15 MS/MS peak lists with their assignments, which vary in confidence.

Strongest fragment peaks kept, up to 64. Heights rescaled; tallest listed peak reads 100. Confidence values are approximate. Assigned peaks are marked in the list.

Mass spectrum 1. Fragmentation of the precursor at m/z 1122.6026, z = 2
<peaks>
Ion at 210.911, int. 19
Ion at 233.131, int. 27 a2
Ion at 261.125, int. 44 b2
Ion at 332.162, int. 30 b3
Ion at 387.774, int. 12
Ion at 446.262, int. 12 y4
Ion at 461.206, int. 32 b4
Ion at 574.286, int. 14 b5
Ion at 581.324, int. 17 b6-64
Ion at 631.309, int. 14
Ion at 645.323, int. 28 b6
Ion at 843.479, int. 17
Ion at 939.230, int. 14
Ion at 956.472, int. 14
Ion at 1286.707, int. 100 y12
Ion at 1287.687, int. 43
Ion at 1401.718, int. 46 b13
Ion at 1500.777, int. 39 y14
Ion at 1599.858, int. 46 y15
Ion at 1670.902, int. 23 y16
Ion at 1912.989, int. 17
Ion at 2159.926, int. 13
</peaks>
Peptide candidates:
* M(+15.99)LAELAVVDPQAFAQVVEVAK - 99%
PTMs: oxidation on M1
Chemical formula: C101H166N24O31S
Precursor error: +1.6 ppm
Matched intensity: 74%
Order not shown by the fragments: M1-L2, V8-D9, P10-F13, A14-V17, E18-K21

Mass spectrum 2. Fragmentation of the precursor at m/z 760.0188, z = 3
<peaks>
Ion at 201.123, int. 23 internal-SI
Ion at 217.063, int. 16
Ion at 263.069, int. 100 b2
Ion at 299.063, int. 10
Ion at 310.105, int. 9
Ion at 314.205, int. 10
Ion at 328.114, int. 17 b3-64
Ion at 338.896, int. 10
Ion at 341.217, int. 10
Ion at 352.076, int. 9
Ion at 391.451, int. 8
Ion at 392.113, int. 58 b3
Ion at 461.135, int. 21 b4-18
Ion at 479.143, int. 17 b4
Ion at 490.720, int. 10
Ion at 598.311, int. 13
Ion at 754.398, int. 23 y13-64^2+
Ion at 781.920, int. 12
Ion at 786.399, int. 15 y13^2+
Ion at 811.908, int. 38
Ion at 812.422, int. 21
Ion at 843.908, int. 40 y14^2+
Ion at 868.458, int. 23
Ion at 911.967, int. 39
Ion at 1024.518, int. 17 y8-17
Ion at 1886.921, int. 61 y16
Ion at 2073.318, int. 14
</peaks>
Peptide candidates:
* M(+15.99)DESIDQALAM(+15.99)PVEEQQRR - 90%
PTMs: oxidation on M1 and oxidation on M11
Chemical formula: C91H152N28O36S2
Precursor error: -0.9 ppm
Matched intensity: 61%
Order not shown by the fragments: M1-D2, Q7-R19

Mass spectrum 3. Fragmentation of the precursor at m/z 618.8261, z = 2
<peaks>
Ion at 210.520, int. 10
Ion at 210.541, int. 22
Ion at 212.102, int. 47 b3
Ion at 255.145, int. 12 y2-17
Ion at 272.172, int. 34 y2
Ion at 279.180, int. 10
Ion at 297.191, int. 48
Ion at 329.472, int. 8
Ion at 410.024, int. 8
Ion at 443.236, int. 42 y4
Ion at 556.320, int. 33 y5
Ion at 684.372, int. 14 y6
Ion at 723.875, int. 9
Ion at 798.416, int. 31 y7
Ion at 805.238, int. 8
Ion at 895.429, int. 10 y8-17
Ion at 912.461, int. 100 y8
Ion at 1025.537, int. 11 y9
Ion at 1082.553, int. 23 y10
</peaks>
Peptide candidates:
* GPGINNQLGNPR - 99%
PTMs: none
Chemical formula: C51H85N19O17
Precursor error: +0.5 ppm
Matched intensity: 75%
Order not shown by the fragments: G1-P2, G9-N10, P11-R12

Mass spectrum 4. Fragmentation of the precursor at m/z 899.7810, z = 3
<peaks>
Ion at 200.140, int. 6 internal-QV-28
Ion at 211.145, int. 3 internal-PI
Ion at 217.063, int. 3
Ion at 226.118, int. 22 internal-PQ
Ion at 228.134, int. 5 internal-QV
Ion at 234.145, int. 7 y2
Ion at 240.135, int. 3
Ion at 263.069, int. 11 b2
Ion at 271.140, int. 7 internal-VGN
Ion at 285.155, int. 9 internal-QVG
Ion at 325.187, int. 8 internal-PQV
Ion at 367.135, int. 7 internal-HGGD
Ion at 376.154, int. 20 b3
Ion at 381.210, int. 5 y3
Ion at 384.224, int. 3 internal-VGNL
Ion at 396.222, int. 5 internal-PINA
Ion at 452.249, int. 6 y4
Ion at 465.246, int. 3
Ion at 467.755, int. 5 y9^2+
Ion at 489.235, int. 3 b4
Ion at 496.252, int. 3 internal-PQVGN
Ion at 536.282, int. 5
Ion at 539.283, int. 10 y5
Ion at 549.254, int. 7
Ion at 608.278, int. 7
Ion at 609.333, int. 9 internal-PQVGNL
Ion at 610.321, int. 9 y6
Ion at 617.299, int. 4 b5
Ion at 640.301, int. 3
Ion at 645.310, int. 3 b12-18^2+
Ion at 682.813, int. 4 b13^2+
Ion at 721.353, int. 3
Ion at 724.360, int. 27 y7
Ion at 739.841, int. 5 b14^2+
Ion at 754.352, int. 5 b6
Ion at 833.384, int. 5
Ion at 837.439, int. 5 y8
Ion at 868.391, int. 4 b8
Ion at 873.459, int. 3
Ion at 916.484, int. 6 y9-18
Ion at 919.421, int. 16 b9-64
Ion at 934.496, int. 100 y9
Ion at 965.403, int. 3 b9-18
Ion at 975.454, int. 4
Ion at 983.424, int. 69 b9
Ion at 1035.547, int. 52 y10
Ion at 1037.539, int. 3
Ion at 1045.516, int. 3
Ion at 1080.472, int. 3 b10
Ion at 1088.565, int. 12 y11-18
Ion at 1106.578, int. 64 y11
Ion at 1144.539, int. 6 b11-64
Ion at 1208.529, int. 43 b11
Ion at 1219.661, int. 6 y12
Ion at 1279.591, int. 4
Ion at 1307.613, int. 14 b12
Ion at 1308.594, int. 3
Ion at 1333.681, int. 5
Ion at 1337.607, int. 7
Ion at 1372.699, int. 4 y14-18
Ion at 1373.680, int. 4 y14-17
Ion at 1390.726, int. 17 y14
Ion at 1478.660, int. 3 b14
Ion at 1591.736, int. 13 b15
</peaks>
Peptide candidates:
* M(+15.99)DIIQHGGDPQVGNLATPINASAFSK - 99%
PTMs: oxidation on M1
Chemical formula: C116H185N33O39S
Precursor error: -0.6 ppm
Matched intensity: 90%
Order not shown by the fragments: M1-D2, S25-K26

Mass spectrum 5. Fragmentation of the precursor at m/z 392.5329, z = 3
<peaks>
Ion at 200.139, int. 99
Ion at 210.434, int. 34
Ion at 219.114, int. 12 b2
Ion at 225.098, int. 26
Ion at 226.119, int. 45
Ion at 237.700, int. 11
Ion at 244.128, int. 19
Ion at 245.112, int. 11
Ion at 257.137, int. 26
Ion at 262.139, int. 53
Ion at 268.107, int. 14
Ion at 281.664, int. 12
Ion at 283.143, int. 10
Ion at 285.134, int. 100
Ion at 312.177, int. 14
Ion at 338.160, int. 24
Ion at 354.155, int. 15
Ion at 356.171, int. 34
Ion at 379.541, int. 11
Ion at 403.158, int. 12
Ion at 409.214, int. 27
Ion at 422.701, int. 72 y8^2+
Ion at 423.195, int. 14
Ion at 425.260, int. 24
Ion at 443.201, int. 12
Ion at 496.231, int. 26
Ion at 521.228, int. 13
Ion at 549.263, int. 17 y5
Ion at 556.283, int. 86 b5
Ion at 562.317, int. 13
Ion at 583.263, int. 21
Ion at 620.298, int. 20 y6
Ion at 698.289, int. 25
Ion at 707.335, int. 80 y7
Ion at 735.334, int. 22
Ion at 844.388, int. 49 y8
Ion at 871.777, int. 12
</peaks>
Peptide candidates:
* FAIHSADASTR - 75%

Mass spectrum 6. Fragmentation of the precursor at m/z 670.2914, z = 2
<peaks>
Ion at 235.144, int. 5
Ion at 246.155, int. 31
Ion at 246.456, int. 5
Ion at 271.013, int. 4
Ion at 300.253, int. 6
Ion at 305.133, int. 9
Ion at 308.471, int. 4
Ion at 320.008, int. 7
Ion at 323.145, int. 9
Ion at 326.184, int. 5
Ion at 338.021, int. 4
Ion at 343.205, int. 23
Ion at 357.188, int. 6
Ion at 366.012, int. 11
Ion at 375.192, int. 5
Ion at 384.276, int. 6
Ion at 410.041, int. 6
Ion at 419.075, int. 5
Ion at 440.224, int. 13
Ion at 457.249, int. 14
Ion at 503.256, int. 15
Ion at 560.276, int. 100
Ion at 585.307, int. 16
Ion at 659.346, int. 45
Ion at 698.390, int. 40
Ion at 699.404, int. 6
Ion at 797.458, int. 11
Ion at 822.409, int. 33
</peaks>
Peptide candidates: not identified

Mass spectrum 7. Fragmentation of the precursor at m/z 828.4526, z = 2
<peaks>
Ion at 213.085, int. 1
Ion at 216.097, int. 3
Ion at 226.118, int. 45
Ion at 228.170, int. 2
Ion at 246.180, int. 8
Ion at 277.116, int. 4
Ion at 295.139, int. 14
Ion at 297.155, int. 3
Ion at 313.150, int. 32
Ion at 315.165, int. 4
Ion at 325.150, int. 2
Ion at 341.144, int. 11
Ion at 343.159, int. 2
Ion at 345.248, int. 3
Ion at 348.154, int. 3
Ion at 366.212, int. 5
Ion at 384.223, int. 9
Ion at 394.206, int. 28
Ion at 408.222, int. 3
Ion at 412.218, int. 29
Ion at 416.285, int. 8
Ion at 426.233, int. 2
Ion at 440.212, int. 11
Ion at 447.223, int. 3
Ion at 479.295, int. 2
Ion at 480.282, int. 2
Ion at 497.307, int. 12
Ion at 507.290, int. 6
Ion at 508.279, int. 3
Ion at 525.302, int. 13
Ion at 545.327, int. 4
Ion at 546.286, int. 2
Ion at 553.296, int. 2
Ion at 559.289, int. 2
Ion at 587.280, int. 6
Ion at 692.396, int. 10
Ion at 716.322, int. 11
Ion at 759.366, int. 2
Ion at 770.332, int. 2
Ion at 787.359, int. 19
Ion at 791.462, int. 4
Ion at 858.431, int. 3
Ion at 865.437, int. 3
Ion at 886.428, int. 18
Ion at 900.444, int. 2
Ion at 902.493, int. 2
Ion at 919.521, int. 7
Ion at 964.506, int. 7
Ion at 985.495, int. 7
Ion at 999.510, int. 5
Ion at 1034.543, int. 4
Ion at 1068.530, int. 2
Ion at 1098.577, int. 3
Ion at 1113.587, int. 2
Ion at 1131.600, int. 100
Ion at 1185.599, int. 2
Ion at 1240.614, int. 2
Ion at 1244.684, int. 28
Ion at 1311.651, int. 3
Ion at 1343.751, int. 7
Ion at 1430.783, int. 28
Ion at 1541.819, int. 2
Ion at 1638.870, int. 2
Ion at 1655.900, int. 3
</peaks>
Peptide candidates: unassigned

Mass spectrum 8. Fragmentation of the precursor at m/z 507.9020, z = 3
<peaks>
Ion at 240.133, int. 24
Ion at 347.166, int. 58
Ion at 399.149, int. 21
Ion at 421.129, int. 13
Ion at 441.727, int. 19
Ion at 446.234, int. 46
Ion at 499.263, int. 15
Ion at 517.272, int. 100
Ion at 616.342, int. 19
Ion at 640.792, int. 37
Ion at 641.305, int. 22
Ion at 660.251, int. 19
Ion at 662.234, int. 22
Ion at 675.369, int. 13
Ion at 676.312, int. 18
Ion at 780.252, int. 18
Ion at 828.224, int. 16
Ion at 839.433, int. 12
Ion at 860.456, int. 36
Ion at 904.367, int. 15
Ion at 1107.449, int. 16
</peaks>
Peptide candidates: none found

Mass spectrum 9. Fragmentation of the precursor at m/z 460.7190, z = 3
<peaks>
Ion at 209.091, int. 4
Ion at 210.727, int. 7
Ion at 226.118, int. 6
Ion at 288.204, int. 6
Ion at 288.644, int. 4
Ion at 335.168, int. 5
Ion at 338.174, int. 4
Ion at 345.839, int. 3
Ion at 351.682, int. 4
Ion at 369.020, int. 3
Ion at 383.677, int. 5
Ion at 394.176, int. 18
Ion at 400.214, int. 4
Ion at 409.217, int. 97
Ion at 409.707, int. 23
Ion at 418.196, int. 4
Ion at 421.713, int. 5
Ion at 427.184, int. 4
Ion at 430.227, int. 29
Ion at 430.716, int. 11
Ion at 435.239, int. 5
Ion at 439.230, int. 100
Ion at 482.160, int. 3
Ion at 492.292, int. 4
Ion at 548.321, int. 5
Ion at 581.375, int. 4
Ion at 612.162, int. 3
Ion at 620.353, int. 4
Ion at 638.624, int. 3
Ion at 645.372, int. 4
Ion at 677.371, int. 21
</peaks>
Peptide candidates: no peptide assigned

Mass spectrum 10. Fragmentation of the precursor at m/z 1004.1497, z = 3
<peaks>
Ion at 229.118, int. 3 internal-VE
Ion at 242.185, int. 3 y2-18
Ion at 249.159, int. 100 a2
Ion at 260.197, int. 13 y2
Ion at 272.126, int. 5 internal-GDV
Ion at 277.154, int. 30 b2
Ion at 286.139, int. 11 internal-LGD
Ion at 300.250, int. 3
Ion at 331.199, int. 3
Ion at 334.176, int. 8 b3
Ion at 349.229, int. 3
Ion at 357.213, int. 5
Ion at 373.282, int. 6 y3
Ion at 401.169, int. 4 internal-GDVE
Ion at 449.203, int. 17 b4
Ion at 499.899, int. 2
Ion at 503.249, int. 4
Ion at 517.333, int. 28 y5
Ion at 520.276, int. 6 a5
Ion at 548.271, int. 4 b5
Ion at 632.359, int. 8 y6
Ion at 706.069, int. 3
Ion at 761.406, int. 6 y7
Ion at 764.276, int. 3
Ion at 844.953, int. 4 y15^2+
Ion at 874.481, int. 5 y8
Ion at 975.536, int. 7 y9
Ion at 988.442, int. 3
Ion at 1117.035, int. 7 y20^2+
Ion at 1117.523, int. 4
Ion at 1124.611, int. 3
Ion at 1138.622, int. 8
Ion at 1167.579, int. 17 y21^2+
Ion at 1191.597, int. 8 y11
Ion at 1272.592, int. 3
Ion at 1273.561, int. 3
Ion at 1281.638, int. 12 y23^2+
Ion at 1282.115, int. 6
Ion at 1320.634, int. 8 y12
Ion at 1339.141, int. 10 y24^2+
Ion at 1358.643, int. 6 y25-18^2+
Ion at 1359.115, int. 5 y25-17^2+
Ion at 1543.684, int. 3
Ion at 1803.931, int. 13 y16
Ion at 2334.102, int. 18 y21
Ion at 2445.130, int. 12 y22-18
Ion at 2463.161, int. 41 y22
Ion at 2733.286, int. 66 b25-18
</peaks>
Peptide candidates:
* YLGDVETNEADDRVLESETLEDGSILK - 99%
PTMs: none
Chemical formula: C127H204N32O52
Precursor error: -1.0 ppm
Matched intensity: 89%
Order not shown by the fragments: Y1-L2, N8-D11, R13-L15, S17-E18, G23-S24, L26-K27

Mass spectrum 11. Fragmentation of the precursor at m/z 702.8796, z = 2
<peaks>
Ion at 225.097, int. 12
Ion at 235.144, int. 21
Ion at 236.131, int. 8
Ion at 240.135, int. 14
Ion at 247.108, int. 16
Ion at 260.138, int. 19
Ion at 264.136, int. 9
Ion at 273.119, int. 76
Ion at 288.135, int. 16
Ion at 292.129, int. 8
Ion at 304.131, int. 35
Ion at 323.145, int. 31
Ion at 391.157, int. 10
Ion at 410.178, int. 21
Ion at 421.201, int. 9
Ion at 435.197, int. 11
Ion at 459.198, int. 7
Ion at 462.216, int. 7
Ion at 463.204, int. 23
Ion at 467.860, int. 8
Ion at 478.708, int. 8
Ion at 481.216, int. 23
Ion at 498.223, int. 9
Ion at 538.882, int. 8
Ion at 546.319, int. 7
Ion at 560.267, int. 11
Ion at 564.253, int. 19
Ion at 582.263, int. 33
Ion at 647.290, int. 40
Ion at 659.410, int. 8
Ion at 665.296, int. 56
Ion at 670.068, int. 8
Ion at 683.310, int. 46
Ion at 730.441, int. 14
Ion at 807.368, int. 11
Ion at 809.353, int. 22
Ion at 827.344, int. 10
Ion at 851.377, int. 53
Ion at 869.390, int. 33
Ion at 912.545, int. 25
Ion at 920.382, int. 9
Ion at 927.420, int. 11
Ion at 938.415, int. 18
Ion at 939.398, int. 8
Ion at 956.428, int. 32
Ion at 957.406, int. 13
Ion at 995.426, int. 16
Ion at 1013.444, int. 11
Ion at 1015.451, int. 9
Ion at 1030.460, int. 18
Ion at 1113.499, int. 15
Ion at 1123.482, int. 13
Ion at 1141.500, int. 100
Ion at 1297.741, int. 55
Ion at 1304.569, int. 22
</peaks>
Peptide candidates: not identified

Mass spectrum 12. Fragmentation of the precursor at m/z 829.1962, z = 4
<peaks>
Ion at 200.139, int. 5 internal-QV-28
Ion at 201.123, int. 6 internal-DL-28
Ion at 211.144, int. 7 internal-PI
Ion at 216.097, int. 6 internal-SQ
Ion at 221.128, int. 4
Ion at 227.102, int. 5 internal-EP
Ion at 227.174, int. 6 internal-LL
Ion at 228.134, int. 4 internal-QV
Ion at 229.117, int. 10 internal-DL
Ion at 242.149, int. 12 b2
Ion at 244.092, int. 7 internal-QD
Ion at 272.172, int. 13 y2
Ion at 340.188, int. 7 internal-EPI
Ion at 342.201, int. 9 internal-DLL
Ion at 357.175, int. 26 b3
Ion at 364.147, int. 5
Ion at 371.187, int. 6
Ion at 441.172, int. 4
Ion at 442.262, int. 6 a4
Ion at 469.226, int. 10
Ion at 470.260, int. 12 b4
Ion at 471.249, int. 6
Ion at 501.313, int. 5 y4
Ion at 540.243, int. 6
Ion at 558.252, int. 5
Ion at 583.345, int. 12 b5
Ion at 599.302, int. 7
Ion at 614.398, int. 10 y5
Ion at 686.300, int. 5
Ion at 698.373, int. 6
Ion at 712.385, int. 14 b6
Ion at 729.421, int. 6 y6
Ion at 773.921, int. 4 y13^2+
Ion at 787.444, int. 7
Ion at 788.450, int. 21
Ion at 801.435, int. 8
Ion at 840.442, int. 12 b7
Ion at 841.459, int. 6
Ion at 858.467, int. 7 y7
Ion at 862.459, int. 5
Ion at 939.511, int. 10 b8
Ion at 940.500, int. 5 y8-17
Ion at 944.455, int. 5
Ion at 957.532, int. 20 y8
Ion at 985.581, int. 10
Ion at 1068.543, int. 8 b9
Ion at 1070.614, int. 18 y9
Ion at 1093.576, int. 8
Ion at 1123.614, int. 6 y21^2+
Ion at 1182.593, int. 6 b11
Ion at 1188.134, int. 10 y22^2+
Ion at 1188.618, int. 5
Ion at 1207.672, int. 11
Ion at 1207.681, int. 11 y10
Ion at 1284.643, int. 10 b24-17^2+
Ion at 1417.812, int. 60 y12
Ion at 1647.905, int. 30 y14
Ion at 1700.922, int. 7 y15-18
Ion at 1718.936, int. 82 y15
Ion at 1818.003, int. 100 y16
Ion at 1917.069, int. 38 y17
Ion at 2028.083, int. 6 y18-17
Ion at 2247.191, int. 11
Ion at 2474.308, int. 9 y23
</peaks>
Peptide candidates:
* LQDLLEQVEGGSQVVATEPIHIVEDITKPR - 99%
PTMs: none
Chemical formula: C145H241N39O49
Precursor error: -0.3 ppm
Matched intensity: 80%
Order not shown by the fragments: L1-Q2, S12-Q13, P19-I20, T27-K28, P29-R30

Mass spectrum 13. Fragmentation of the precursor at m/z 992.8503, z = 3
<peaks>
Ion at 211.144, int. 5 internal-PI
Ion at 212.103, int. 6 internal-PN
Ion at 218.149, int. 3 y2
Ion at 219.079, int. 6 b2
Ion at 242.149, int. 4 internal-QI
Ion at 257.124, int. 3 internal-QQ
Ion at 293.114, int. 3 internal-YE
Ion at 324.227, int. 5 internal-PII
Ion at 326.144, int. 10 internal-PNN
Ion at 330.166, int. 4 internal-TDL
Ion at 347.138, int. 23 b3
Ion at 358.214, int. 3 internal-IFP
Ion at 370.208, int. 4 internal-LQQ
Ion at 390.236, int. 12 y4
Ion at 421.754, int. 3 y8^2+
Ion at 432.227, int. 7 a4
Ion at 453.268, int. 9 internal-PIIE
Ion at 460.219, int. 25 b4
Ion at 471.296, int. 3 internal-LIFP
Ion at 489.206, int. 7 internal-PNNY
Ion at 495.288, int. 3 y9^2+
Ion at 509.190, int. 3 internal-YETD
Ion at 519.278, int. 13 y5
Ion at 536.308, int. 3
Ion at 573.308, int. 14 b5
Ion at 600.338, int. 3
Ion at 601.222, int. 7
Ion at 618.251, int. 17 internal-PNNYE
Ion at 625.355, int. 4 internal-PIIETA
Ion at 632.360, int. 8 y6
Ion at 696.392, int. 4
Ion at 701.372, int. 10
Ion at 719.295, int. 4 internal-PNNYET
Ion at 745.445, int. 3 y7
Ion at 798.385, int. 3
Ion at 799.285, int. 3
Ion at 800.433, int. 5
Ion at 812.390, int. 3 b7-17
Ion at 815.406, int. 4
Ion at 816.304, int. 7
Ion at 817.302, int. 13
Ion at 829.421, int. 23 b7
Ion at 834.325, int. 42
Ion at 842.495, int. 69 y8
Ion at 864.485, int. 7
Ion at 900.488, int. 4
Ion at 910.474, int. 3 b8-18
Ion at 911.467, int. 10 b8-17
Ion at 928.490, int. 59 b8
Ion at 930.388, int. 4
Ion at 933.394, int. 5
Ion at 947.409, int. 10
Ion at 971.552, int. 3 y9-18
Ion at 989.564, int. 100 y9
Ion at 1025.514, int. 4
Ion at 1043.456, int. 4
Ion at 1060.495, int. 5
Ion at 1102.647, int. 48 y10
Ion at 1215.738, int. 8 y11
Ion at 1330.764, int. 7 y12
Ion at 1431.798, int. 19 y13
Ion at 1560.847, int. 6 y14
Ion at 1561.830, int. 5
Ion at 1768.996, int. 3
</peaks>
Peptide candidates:
* M(+15.99)AQILQQVPNNYETDLIFPIIETAAK - 99%
PTMs: oxidation on M1
Chemical formula: C134H214N32O42S
Precursor error: -0.8 ppm
Matched intensity: 79%
Order not shown by the fragments: M1-A2, P9-Y12, T23-A24, A25-K26

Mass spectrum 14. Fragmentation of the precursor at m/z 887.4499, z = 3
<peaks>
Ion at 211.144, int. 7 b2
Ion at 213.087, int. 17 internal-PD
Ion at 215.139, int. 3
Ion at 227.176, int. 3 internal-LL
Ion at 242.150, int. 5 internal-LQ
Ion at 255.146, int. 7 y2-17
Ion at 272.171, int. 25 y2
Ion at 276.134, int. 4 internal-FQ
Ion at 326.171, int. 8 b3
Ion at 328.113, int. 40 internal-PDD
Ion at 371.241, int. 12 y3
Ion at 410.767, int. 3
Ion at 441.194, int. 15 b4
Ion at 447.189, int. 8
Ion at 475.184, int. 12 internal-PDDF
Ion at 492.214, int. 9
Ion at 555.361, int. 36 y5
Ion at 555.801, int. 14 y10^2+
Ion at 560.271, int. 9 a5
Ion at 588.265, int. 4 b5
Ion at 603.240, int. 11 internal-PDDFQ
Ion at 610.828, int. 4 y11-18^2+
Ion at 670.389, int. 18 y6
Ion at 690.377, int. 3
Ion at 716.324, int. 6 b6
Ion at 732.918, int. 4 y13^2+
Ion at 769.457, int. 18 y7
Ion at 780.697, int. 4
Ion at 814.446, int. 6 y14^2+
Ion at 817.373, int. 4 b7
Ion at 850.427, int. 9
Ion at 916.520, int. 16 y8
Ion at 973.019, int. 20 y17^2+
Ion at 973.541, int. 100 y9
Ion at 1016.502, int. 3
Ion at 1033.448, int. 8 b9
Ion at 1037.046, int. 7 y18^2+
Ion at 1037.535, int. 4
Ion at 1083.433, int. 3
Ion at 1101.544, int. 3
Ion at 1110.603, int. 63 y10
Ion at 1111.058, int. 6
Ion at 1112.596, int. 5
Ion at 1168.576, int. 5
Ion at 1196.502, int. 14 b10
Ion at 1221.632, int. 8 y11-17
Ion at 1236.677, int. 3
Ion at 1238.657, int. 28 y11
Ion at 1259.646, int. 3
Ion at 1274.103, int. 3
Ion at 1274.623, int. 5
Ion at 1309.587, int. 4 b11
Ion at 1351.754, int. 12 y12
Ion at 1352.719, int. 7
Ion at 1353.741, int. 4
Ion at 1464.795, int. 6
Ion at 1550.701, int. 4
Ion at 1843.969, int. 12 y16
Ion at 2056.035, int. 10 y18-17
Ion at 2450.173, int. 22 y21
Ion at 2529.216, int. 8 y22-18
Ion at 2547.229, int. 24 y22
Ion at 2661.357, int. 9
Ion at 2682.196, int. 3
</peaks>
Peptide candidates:
* LPDDFQTSEYLLQHGFVDAIVPR - 99%
PTMs: none
Chemical formula: C122H182N30O37
Precursor error: -0.1 ppm
Matched intensity: 85%
Order not shown by the fragments: S8-E9, A19-I20, P22-R23

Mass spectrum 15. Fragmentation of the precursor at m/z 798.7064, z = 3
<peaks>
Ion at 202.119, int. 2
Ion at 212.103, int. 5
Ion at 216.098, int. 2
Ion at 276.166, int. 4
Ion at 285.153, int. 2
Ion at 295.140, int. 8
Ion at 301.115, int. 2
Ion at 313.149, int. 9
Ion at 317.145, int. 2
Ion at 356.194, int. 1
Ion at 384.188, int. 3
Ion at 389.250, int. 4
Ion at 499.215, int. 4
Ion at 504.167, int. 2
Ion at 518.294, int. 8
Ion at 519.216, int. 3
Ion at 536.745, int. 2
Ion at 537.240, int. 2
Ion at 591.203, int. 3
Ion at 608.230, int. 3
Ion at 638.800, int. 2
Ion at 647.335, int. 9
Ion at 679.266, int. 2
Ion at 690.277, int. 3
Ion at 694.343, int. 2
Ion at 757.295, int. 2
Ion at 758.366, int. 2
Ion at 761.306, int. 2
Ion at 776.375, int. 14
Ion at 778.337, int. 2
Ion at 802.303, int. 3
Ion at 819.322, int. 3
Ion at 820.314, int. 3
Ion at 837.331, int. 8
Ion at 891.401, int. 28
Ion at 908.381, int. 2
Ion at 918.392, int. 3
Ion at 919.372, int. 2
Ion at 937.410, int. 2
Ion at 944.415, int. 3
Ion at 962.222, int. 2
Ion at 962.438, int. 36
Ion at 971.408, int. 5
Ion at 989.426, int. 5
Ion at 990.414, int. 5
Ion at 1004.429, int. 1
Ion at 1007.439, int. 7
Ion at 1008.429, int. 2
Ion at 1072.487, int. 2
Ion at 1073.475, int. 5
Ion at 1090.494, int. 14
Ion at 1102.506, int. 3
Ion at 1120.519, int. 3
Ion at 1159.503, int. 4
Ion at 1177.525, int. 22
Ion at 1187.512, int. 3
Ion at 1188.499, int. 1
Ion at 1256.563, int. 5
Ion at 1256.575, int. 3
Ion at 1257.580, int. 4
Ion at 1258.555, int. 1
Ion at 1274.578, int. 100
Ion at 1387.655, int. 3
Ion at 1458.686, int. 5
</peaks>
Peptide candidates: no reliable match

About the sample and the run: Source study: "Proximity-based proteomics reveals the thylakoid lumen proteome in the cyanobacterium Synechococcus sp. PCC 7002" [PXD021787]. Species in the dataset: Synechococcus sp. and Picosynechococcus sp. PCC 7002. APEX2 proximity labelling was used to map the thylakoid lumen proteome of the cyanobacterium Synechococcus sp. PCC 7002. Biotinylated proteins from cells expressing lumen-targeted PsbU-APEX2 were compared with those from cells expressing cytoplasmic GFP-APEX2 (two independent samples each) by label-free proteomics. In vivo biotin-phenol/H2O2 labelling, bead-beating lysis in RIPA buffer, streptavidin bead enrichment, on-bead trypsin digestion, STAGE-tip desalting; nanoLC on BEH C18 with a 160 min gradient, Q Exactive HF-X top-12 DDA; MaxQuant LFQ. Protein digestion was performed with trypsin. Data were collected on Q Exactive HF-X. Charge deconvolution was applied to those fragments whose charge was readable.